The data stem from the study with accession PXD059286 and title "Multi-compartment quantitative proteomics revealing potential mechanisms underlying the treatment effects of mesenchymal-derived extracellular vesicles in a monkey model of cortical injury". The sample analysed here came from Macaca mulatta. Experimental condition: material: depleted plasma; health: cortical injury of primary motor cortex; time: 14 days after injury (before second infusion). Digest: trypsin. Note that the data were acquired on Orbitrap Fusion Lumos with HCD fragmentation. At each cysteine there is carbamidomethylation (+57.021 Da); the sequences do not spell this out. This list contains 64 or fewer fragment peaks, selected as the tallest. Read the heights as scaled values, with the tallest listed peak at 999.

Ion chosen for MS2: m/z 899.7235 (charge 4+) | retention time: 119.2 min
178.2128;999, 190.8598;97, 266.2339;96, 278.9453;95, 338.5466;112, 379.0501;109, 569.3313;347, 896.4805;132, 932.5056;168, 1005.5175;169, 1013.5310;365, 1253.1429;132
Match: AVHKAVLTIDEKGTEAAGAM(+15.99)FLEAIPM(+15.99)SIPPEVK
Match probability: 60%
Other contenders: anything else 40%
Precursor neutral mass: 3594.865 Da
Marked peaks:
178.2128;999 (?), 190.8598;97 (?), 266.2339;96 (?), 278.9453;95 (?), 338.5466;112 (?), 379.0501;109 (?), 569.3313;347 (y5), 896.4805;132 (b18++), 932.5056;168 (?), 1005.5175;169 (b20++), 1013.5310;365 (y9), 1253.1429;132 (?)